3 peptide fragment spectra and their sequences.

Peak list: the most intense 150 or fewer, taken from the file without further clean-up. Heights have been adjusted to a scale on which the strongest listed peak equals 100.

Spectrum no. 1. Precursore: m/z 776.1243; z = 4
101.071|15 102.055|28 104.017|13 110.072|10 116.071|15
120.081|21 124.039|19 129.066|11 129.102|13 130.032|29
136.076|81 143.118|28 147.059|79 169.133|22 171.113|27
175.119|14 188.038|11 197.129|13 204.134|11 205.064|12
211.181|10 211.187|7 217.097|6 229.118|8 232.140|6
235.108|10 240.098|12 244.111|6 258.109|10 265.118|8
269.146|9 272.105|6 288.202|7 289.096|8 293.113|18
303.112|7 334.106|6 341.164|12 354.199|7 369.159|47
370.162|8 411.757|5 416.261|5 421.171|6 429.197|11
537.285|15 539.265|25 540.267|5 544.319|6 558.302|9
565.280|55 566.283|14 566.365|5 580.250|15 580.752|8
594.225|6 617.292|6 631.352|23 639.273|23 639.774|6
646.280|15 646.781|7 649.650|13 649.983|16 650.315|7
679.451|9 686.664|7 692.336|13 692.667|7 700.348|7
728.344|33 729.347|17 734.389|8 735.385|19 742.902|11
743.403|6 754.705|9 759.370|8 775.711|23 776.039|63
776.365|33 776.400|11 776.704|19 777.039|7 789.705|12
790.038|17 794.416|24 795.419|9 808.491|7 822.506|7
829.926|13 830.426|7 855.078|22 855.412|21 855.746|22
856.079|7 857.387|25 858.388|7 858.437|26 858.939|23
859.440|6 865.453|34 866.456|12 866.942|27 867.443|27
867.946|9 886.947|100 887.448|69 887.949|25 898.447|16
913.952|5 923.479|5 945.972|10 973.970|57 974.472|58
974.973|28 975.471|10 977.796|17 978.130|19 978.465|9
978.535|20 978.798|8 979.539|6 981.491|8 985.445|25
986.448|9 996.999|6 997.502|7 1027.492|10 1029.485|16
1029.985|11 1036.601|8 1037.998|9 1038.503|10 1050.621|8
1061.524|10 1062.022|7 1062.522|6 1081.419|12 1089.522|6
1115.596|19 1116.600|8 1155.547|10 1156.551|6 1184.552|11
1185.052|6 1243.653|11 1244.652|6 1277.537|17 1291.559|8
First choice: VAPPC[+71.0371]PVYEQC[+71.0371]GGC[+71.0371]QLQHLAYSQQLR - 90%
Matched peaks:
- 886.947: y15++
- 136.076: immonium Y
- 887.448: y15++ isotope
- 974.472: y16++ isotope
- 973.970: y16++
- 565.280: internal PPC[+71.0371]PV
- 369.159: internal PPC[+71.0371]
- 865.453: y7
- 728.344: internal PPC[+71.0371]PVY
- 974.973: y16++ 2nd isotope
- 102.055: immonium E
- 143.118: a2
- 171.113: b2
- 858.437: y14++
- 539.265: b5
- 887.949: y15++ 2nd isotope
- 794.416: y6
- 631.352: y5
- 858.939: y14++ isotope
- 855.746: y21+++ 2nd isotope
- 855.078: y21+++
- 169.133: internal PV-CO
- 855.412: y21+++ isotope
- 978.535: y8
- 735.385: b7
- 1115.596: y9
- 978.130: y24+++ isotope
- 293.113: internal YE
- 977.796: y24+++
- 790.038: y19+++ isotope
- 729.347: internal PPC[+71.0371]PVY isotope
- 898.447: b8
- 1029.485: y17-NH3++
- 649.983: y16+++ isotope
- 101.071: immonium Q
- 175.119: y1
- 566.283: internal PPC[+71.0371]PV isotope
- 197.129: internal PV
- 692.336: y17+++
- 829.926: y13++
- 649.650: y16+++
- 866.456: y7 isotope
- 789.705: y19+++
- 240.098: internal EQ-H2O
- 742.902: y12++
- 1243.653: y10
- 1029.985: y17-NH3++ isotope
- 1038.503: y17++ isotope
- 975.471: y16++ 3rd isotope
- 258.109: internal EQ
- 110.072: immonium H
- 1027.492: b9
- 235.108: internal AY
- 1155.547: b10
- 1037.998: y17++
- 558.302: y9++
- 978.465: y24+++ 2nd isotope
- 795.419: y6 isotope
- 978.798: y24+++ 3rd isotope
- 1116.600: y9 isotope
- 289.096: internal C[+71.0371]GG
- 265.118: internal YE-CO
- 734.389: y12-NH3++
- 370.162: internal PPC[+71.0371] isotope
- 303.112: internal QC[+71.0371]
- 692.667: y17+++ isotope
- 650.315: y16+++ 2nd isotope
- 288.202: y2
- 830.426: y13++ isotope
- 856.079: y21+++ 3rd isotope
- 272.105: internal PC[+71.0371]
- 859.440: y14++ 2nd isotope
- 421.171: internal YEQ
- 544.319: y4
- 617.292: internal PVYEQ
- 979.539: y8 isotope
- 1244.652: y10 isotope
- 244.111: internal PC[+71.0371]-CO
- 1156.551: b10 isotope
- 743.403: y12++ isotope
- 416.261: y3
- 540.267: b5 isotope

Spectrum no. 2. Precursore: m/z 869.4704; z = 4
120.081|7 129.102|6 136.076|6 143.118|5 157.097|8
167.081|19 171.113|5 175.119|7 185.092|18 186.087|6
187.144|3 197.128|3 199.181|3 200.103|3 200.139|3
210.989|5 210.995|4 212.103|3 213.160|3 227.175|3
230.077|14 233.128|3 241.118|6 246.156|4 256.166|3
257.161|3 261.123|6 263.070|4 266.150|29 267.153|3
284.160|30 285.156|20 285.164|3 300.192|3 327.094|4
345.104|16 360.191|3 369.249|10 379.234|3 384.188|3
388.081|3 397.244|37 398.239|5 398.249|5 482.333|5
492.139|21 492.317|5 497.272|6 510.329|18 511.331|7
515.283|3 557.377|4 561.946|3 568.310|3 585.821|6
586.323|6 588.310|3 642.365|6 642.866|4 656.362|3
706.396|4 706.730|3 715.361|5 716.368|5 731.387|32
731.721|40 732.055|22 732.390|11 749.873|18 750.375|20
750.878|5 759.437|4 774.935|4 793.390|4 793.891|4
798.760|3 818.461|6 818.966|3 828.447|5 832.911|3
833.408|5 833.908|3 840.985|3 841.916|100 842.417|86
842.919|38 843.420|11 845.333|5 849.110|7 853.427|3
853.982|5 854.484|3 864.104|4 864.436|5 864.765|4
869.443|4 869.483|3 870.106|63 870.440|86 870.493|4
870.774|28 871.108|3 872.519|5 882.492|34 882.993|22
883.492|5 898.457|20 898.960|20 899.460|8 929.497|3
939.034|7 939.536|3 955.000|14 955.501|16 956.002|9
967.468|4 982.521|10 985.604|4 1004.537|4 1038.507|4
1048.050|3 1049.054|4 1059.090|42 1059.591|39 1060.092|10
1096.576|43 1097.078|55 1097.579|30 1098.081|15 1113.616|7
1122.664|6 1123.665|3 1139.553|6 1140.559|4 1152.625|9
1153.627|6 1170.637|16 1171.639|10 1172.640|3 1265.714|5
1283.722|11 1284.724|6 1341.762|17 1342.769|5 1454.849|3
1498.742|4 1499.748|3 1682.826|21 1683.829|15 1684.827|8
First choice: AGATTIAEITALGIPSVLIPSPYVTANHQEVNAR - 99%
Matched peaks:
- 841.916: y15++
- 842.417: y15++ isotope
- 1097.078: y20++ isotope
- 1096.576: y20++
- 731.721: y20+++ isotope
- 842.919: y15++ 2nd isotope
- 397.244: internal IPSV
- 731.387: y20+++
- 284.160: internal PSV
- 1097.579: y20++ 2nd isotope
- 266.150: internal PSV-H2O
- 732.055: y20+++ 2nd isotope
- 1682.826: y15
- 898.457: y16++
- 898.960: y16++ isotope
- 750.375: y13++ isotope
- 285.156: internal VNA
- 167.081: internal PS-H2O
- 749.873: y13++
- 510.329: internal PSVLI
- 185.092: internal PS
- 1170.637: b13
- 955.501: y17++ isotope
- 1683.829: y15 isotope
- 1098.081: y20++ 3rd isotope
- 955.000: y17++
- 732.390: y20+++ 3rd isotope
- 843.420: y15++ 3rd isotope
- 1283.722: b14
- 1171.639: b13 isotope
- 982.521: b11-H2O
- 1152.625: b13-H2O
- 956.002: y17++ 2nd isotope
- 1684.827: y15 2nd isotope
- 899.460: y16++ 2nd isotope
- 157.097: internal PS-CO
- 511.331: internal PSVLI isotope
- 175.119: y1
- 1113.616: b12
- 1153.627: b13-H2O isotope
- 1139.553: y10
- 586.323: b7
- 136.076: immonium Y
- 1284.724: b14 isotope
- 497.272: b6-H2O
- 186.087: internal AN
- 261.123: internal PY
- 398.249: internal IPSV isotope
- 1265.714: b14-H2O
- 716.368: y6
- 143.118: internal LG-CO
- 833.408: y15-NH3++
- 715.361: b8
- 750.878: y13++ 2nd isotope
- 828.447: b9
- 171.113: internal LG
- 1038.507: y9
- 793.891: y14++ isotope
- 967.468: y8
- 793.390: y14++
- 246.156: y2
- 1498.742: y13
- 1004.537: y18++
- 1140.559: y10 isotope
- 833.908: y15-NH3++ isotope
- 199.181: internal LI-CO
- 213.160: internal VL
- 929.497: b10
- 1048.050: y19++
- 1172.640: b13 2nd isotope
- 568.310: b7-H2O
- 360.191: internal PYV
- 285.164: internal PSV isotope
- 233.128: internal PY-CO
- 300.192: internal SVL
- 832.911: y15-H2O++
- 515.283: b6
- 200.103: b3
- 853.427: y7
- 384.188: b5-H2O
- 1499.748: y13 isotope
- 267.153: internal PSV-H2O isotope
- 227.175: internal LI
- 588.310: y5

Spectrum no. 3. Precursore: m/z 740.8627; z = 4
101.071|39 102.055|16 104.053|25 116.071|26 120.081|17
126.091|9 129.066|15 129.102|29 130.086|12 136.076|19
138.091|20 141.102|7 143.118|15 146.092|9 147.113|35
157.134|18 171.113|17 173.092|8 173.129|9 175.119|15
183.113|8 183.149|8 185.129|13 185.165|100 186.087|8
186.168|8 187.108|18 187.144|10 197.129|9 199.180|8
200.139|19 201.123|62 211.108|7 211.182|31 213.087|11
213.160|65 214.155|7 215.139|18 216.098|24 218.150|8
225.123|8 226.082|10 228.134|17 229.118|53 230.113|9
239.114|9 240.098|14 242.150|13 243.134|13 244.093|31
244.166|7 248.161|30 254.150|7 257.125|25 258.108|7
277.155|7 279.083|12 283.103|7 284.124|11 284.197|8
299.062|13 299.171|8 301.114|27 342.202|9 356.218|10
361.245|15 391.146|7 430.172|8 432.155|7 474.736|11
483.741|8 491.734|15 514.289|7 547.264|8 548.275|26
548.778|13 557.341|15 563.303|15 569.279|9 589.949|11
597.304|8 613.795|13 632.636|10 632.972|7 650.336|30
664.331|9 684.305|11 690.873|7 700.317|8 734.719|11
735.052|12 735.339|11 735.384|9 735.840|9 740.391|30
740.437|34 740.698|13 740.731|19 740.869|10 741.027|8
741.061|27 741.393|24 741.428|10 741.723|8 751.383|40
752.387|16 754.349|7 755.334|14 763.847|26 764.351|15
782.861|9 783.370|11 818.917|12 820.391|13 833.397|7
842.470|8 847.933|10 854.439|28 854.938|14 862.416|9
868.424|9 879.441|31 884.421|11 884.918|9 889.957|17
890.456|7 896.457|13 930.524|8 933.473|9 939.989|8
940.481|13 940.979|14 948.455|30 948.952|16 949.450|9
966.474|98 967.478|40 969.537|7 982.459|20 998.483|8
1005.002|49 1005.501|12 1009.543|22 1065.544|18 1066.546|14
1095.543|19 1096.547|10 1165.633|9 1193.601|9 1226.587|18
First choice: VESSSHQLNLMNEGLQQVSQTSSDITK - 99%
Matched peaks:
- 966.474: y9
- 201.123: a2
- 229.118: b2
- 751.383: y7
- 967.478: y9 isotope
- 101.071: immonium Q
- 147.113: y1
- 879.441: y8
- 244.093: internal NE
- 948.455: b17++
- 650.336: y6
- 248.161: y2
- 129.102: y1-H2O
- 301.114: internal NEG
- 116.071: y2-NH3++
- 548.275: b10++
- 763.847: b14++
- 104.053: immonium M
- 257.125: internal QQ
- 216.098: internal SQ
- 982.459: b9
- 1095.543: b10
- 200.139: internal LN-CO
- 1065.544: y10
- 1226.587: b11
- 187.108: internal VS
- 215.139: internal IT
- 171.113: internal GL
- 228.134: internal LN
- 102.055: immonium E
- 948.952: b17++ isotope
- 752.387: y7 isotope
- 361.245: y3
- 764.351: b14++ isotope
- 491.734: b9++
- 563.303: y5
- 143.118: internal GL-CO
- 755.334: b7
- 1066.546: y10 isotope
- 548.778: b10++ isotope
- 820.391: b15++
- 613.795: b11++
- 242.150: internal QL
- 130.086: y1-NH3
- 884.421: b16++
- 735.339: b13++
- 474.736: y9-H2O++
- 187.144: internal IT-CO
- 226.082: internal NE-H2O
- 1096.547: b10 isotope
- 1193.601: y11
- 862.416: y8-NH3
- 230.113: internal QT
- 868.424: b8
- 735.840: b13++ isotope
- 197.129: internal IT-H2O
- 949.450: b17++ 2nd isotope
- 884.918: b16++ isotope
- 597.304: y11++
- 483.741: y9++
- 299.171: internal GLQ
- 283.103: internal NEG-H2O
- 432.155: internal MNEG
- 211.108: b2-H2O
- 214.155: internal QL-CO
- 391.146: internal ESSS

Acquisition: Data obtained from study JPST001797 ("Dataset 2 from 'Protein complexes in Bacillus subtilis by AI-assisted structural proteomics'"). Sample: Bacillus subtilis subsp. subtilis str. 168. Protease for the digest: trypsin. The spectra were recorded on Q Exactive HF.